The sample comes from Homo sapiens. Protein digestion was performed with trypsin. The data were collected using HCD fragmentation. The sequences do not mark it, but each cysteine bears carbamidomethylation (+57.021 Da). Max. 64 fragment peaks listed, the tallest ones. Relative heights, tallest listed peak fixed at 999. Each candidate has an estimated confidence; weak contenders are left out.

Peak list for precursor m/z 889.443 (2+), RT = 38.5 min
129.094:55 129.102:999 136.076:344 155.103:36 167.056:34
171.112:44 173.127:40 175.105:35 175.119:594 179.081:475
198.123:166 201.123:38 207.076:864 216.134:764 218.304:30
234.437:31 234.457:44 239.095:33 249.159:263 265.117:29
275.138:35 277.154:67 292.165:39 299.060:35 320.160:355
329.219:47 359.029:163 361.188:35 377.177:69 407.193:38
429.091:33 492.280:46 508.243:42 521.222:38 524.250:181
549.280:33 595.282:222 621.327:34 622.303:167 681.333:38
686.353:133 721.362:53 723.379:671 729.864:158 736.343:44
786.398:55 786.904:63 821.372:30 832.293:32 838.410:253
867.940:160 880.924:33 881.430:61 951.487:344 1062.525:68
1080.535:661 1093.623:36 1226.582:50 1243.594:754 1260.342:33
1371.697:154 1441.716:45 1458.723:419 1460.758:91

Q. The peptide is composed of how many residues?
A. Its length is 14 residues.

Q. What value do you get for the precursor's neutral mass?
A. Evaluating 2 × (m/z − 1.00728) gives 1776.871 Da.

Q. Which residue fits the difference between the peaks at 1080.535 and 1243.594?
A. Between the peaks lies a gap of 163.059, matching tyrosine (Y), for which the residue mass is 163.063.

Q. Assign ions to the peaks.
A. [(175.119, "y1 +R"), (377.177, "y3 +SD"), (524.250, "y4 +F"), (595.282, "y5 +A"), (723.379, "y6 +K"), (838.410, "y7 +D"), (951.487, "y8 +L"), (1080.535, "y9 +E"), (1243.594, "y10 +Y"), (622.303, "y10^2+"), (1371.697, "y11 +K"), (686.353, "y11^2+"), (1458.723, "y12 +S"), (729.864, "y12^2+"), (786.398, "y13^2+ +I"), (207.076, "b1 +(+43.01)-Y"), (320.160, "b2 +I"), (407.193, "b3 +S"), (821.372, "y7-NH3"), (1062.525, "y9-H2O"), (1226.582, "y10-NH3"), (1441.716, "y12-NH3"), (721.362, "y12-NH3^2+"), (681.333, "b5-NH3"), (179.081, "a1"), (292.165, "a2"), (880.924, "precursor-NH3^2+"), (173.127, "internal IS-CO"), (198.123, "internal SK-H2O"), (201.123, "internal IS"), (216.134, "internal SK"), (329.219, "internal ISK"), (492.280, "internal ISKY"), (508.243, "internal SKYE"), (521.222, "internal YELD"), (136.076, "Imm-Y"), (786.904, "y13^2+ iso1"), (881.430, "precursor-NH3^2+ iso1")]

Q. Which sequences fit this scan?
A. (+43.01)-YISKYELDKAFSDR [confident]

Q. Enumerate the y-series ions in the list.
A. y1, y3, y4, y5, y6, y7, y8, y9, y10, y11, y12 and y13.

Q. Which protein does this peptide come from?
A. Complement C3 (C3, P01024), residues 1428 to 1441.

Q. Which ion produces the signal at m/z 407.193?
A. m/z 407.193 is identified as b3, representing the first 3 residues (YIS), charge 1+.

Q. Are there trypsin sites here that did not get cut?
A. No cut occurred after K4 and K9, so the count is 2.